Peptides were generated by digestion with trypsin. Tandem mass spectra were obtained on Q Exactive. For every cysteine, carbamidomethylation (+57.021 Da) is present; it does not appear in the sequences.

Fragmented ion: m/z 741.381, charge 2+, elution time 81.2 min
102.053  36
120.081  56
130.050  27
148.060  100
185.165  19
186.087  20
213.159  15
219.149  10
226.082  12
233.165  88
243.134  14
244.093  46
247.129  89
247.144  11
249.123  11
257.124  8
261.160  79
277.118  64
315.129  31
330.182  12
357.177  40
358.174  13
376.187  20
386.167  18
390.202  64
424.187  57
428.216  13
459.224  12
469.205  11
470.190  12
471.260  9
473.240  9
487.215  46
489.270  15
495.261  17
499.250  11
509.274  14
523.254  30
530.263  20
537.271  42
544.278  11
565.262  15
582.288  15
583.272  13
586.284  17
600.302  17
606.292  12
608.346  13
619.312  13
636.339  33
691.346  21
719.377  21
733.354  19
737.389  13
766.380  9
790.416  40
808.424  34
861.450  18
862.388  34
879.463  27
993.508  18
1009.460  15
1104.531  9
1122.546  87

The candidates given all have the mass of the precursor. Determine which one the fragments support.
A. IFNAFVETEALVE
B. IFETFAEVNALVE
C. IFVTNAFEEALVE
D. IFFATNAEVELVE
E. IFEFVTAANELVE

E = IFEFVTAANELVE. Ion matches (b and y): 4 for A, 5 for B, 4 for C, 5 for D and 11 for E.

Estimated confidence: 0.99
Matched peaks:
148.060: y1+
247.129: y2+
261.160: b2+
390.202: b3+
537.271: b4+
636.339: b5+
737.389: b6+
808.424: b7+
879.463: b8+
993.508: b9+
1122.546: b10+
130.050: y1-H2O+
719.377: b6-H2O+
790.416: b7-H2O+
861.450: b8-H2O+
1104.531: b10-H2O+
233.165: a2+
509.274: a4+
608.346: a5+
185.165: internal-LV-CO
186.087: internal-AN
213.159: internal-LV
219.149: internal-FV-CO
226.082: internal-NE-H2O
243.134: internal-EL
244.093: internal-NE
247.144: internal-FV
249.123: internal-FE-CO
257.124: internal-AAN
277.118: internal-FE
315.129: internal-ANE
357.177: internal-NEL
358.174: internal-TAAN
376.187: internal-EFV
386.167: internal-AANE
424.187: internal-FEF
428.216: internal-ANEL
523.254: internal-FEFV
120.081: Imm-F